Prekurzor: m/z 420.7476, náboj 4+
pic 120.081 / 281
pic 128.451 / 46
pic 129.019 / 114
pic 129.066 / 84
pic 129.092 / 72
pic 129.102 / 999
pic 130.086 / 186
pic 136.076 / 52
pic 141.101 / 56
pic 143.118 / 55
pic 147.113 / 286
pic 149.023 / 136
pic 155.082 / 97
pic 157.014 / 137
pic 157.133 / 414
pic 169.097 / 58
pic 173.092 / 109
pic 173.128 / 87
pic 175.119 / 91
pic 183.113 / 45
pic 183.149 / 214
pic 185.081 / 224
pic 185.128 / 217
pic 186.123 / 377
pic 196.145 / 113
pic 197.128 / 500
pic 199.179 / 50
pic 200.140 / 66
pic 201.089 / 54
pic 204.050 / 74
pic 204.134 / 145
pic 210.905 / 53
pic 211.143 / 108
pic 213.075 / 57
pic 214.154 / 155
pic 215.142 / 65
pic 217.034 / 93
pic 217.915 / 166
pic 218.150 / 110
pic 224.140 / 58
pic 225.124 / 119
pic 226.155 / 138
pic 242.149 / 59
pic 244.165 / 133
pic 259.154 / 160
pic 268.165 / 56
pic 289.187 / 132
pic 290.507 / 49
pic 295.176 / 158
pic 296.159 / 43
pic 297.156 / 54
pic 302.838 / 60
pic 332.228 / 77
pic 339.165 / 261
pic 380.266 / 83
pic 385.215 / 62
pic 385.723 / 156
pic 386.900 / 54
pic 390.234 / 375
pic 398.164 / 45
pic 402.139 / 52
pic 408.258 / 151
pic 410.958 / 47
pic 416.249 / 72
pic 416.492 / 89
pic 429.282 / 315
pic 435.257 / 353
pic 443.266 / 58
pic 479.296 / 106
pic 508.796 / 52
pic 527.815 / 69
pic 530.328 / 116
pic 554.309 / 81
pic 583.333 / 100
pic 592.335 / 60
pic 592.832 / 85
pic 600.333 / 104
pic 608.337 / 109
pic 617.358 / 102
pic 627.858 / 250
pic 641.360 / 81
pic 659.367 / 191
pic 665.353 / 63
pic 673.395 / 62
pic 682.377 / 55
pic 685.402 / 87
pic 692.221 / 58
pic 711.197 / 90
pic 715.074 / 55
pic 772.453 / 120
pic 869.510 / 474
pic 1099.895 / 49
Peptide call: QLALAEGKPIETPKGK (very high, 99%)
Mods: none
Backbone bonds with an ion: 12 of 15
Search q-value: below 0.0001
Taxon: Mus musculus
Identified fragments:
y(1)	147.113
y(2)	204.134
y(3)	332.228
y(4)	429.282
y(4)²⁺	215.142
y(5)	530.328
y(6)	659.367
y(7)	772.453
y(8)	869.510
y(8)²⁺	435.257
y(8)³⁺	290.507
y(10)²⁺	527.815
y(11)²⁺	592.335
y(12)²⁺	627.858
b(2)	242.149
y(1)-H2O	129.102
y(1)-NH3	130.086
y(2)-H2O	186.123
y(6)-H2O	641.360
y(11)-H2O²⁺	583.333
b(2)-H2O	224.140
b(2)-NH3	225.124
b(3)-H2O	295.176
b(3)-NH3	296.159
b(4)-H2O	408.258
b(5)-H2O	479.296
b(6)-H2O	608.337
b(7)-H2O	665.353
a(2)	214.154
prec-NH3⁴⁺	416.492
y(11)²⁺ M+1	592.832

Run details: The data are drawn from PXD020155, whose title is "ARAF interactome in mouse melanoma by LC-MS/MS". The sample was sourced from Mus musculus. Sample details: strain: NRAS-mutated mouse melanoma cells; material: cultured melanoma cells; medium: HAM F-12 with 10% fetal bovine serum; extract: anti-ARAF immunoprecipitation, on-bead tryptic digest. Proteolytic enzyme: trypsin. Which instrument and fragmentation? Q Exactive HF-X and HCD.